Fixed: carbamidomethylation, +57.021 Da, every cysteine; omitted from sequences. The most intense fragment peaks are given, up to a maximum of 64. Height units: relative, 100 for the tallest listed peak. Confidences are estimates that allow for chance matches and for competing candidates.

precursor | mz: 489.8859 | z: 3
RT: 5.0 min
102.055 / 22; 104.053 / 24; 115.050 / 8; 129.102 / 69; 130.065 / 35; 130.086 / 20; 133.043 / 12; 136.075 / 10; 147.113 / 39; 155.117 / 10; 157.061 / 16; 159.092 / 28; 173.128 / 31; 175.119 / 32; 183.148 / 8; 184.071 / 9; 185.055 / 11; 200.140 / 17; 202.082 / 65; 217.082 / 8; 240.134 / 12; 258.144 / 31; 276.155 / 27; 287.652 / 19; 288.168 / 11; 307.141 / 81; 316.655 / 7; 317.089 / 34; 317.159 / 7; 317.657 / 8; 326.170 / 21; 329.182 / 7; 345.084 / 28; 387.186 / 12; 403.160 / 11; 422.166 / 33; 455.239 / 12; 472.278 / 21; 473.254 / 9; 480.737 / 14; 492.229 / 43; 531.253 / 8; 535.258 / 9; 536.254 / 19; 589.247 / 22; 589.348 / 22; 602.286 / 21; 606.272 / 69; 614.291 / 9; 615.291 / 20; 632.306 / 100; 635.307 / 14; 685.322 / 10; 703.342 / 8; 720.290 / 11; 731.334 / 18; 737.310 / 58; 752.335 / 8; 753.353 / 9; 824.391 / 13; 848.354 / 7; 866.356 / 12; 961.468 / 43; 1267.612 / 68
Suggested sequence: AKESWEMNSEEK (very strong, 99%)
Formula: C61H94N16O24S | Calculated mass: 1466.6348 Da | Error: +0.8 ppm | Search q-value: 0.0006 | Observed mass: 1466.636 Da
Labelled peaks:
102.055 / 22 (immonium E); 104.053 / 24 (immonium M); 115.050 / 8 (?); 129.102 / 69 (y1-H2O+); 130.065 / 35 (?); 130.086 / 20 (y1-NH3+); 133.043 / 12 (?); 136.075 / 10 (?); 147.113 / 39 (y1+); 155.117 / 10 (?); 157.061 / 16 (?); 159.092 / 28 (immonium W); 173.128 / 31 (?); 175.119 / 32 (?); 183.148 / 8 (?); 184.071 / 9 (?); 185.055 / 11 (?); 200.140 / 17 (b2+); 202.082 / 65 (?); 217.082 / 8 (?); 240.134 / 12 (?); 258.144 / 31 (y2-H2O+); 276.155 / 27 (y2+); 287.652 / 19 (?); 288.168 / 11 (?); 307.141 / 81 (?); 316.655 / 7 (?); 317.089 / 34 (?); 317.159 / 7 (?); 317.657 / 8 (?); 326.170 / 21 (?); 329.182 / 7 (b3+); 345.084 / 28 (?); 387.186 / 12 (y3-H2O+); 403.160 / 11 (ESW internal); 422.166 / 33 (?); 455.239 / 12 (?); 472.278 / 21 (?); 473.254 / 9 (?); 480.737 / 14 (?); 492.229 / 43 (y4+); 531.253 / 8 (KESW internal); 535.258 / 9 (?); 536.254 / 19 (?); 589.247 / 22 (y5-NH3+); 589.348 / 22 (?); 602.286 / 21 (b5+); 606.272 / 69 (y5+); 614.291 / 9 (?); 615.291 / 20 (?); 632.306 / 100 (?); 635.307 / 14 (?); 685.322 / 10 (?); 703.342 / 8 (a6+); 720.290 / 11 (y6-NH3+); 731.334 / 18 (b6+); 737.310 / 58 (y6+); 752.335 / 8 (?); 753.353 / 9 (?); 824.391 / 13 (?); 848.354 / 7 (?); 866.356 / 12 (y7+); 961.468 / 43 (?); 1267.612 / 68 (?)

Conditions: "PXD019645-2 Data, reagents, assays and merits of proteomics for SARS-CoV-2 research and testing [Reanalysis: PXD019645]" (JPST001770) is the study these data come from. Protein cleavage by trypsin. The instrument was Orbitrap Fusion Lumos.